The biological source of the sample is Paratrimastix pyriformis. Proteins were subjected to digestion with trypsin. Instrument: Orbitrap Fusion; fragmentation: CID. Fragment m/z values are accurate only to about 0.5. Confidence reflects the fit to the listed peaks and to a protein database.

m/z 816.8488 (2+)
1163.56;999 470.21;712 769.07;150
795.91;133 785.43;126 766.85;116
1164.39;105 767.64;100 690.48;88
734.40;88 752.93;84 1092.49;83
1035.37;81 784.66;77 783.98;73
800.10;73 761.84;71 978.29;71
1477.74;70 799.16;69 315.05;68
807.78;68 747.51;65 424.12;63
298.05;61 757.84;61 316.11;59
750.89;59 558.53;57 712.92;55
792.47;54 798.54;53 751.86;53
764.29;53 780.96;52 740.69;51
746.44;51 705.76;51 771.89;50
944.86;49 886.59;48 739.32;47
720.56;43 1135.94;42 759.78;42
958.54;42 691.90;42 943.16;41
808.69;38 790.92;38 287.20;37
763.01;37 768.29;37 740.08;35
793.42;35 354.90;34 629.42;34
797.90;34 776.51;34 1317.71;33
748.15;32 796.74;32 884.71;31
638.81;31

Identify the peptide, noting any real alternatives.
[+229.1629]-C[+57.0215]GTAAGAC[+57.0215]GGAPGC[+57.0215]H [confident]

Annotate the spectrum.
b11 = 1163.56; y4 = 470.21; b11 13C = 1164.39; b5 = 690.48; b10 = 1092.49; b9 = 1035.37; b8 = 978.29; b14 = 1477.74; b6 = 747.51; y2-18 = 298.05; b13 = 1317.71

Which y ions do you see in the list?
y4.

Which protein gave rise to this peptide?
Coenzyme A disulfide reductase (PAPYR_10563, A0ABQ8U5N0), residues 633 to 647.

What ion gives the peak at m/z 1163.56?
The m/z 1163.56 peak is b11, meaning the first 11 residues (CGTAAGACGGA), charge 1+.

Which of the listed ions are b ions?
b5, b6, b8, b9, b10, b11, b13 and b14.